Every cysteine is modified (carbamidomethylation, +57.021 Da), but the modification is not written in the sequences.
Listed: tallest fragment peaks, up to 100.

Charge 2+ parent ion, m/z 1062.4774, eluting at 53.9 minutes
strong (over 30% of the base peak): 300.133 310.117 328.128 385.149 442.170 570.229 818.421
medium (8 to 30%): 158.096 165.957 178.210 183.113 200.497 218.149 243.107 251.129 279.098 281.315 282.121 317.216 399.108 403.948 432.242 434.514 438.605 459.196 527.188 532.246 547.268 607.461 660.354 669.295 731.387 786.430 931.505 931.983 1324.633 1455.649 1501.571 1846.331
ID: (+26)-DWGGQVMDDYLSAIDDVAK - 90%
Modifications: an acetaldehyde adduct on the N-terminus | Monoisotopic mass: 2122.9517 Da | Mass error: -5.4 ppm | Intensity explained: 70% | Backbone bonds with an ion: 14 of 18 | Protein's organism: Flavobacterium johnsoniae | Residues the ladder does not order: D1-W2, D8-Y10, A18-K19
Marked peaks: y2 (218.149) | y3 (317.216) | y4 (432.242) | y5 (547.268) | y6 (660.354) | y7 (731.387) | y8 (818.421) | y9 (931.505) | y12 (1324.633) | y13 (1455.649) | b2 (328.128) | b3 (385.149) | b4 (442.170) | b5 (570.229) | b6 (669.295) | b2-18 (310.117) | a2 (300.133) | int. GGQ (243.107) | int. DY (279.098)

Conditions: The biological source of the sample is Flavobacterium johnsoniae UW101. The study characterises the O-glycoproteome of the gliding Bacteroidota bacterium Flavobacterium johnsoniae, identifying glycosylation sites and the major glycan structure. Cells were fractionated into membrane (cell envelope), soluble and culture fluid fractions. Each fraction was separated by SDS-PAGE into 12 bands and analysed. The sample: strain: UW101; material: soluble fraction; extract: SDS-PAGE gel bands, trypsin digest. Proteins were cut into peptides with trypsin. For these measurements the instrument was Orbitrap Fusion Lumos.